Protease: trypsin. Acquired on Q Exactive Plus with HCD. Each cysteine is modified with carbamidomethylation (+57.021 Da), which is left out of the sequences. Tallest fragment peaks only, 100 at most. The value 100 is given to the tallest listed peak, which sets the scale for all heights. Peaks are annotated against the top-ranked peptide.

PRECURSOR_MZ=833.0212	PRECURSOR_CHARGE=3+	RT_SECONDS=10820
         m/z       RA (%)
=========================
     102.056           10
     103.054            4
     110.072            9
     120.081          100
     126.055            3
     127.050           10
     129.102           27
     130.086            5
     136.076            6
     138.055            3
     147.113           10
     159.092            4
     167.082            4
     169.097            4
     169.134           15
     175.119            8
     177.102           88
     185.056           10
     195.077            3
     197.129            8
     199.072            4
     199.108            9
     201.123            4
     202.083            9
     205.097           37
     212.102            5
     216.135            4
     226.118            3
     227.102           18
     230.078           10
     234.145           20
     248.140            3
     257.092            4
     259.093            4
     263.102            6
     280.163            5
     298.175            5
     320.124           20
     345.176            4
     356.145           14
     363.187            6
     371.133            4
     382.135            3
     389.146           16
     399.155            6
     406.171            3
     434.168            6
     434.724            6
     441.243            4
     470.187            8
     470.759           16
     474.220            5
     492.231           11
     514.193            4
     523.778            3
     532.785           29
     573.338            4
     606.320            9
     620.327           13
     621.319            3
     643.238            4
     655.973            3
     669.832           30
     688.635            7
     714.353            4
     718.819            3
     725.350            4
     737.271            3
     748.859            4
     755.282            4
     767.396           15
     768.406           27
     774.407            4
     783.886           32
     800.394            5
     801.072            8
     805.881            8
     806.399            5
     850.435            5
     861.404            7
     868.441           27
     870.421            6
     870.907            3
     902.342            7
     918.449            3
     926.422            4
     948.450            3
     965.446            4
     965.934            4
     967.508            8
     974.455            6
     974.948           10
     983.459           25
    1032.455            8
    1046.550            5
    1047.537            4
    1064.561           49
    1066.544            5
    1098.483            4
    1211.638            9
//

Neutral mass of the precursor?
With 1.00728 as the proton mass, (m/z − 1.00728) × 3 = 2496.042 Da.

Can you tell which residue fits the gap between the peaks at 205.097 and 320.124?
The observed gap, 115.027, agrees with the residue mass of aspartate (D), 115.027.

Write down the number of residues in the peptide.
The peptide is 21 residues long.

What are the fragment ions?
120.081 = immonium F, 177.102 = a_2, 1064.561 = y_9, 205.097 = b_2, 532.785 = y_9^2+, 868.441 = y_7, 129.102 = y_1-H2O, 983.459 = y_17-H3PO4^2+, 320.124 = b_3, 234.145 = y_2, 227.102 = int. PE, 767.396 = y_6, 169.134 = int. PV-CO, 356.145 = int. PEE, 620.327 = y_5, 492.231 = y_4, 102.056 = immonium E, 147.113 = y_1, 230.078 = int. DN, 606.320 = y_10^2+, 199.108 = int. PE-CO, 1211.638 = y_10, 202.083 = int. DN-CO, 470.187 = int. NPEE, 197.129 = int. PV, 967.508 = y_8, 1032.455 = y_17^2+, 805.881 = y_14-H3PO4^2+, 434.168 = b_4, 263.102 = int. FD, 434.724 = y_7^2+, 363.187 = y_3, 130.086 = y_1-NH3, 850.435 = y_7-H2O, 1046.550 = y_9-H2O, 298.175 = int. PVT, 474.220 = y_4-H2O, 280.163 = int. PVT-H2O, 212.102 = int. NP, 573.338 = int. PVTFK, 643.238 = b_6-NH3, 259.093 = int. EE, 714.353 = y_12^2+, 1047.537 = y_9-NH3, 514.193 = b_5-NH3, 201.123 = int. VT, 345.176 = y_3-H2O, 216.135 = y_2-H2O, 748.859 = y_13-H3PO4^2+, 406.171 = a_4, 523.778 = y_9-H2O^2+

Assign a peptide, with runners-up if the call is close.
GFDNPEENS(+79.97)SEFPVTFKEESK [0.85] or GFDNPEENSS(+79.97)EFPVTFKEESK [0.10]
Localization is not certain.

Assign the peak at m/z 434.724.
m/z 434.724 = y_7^2+; the last 7 residues (TFKEESK), charge 2+.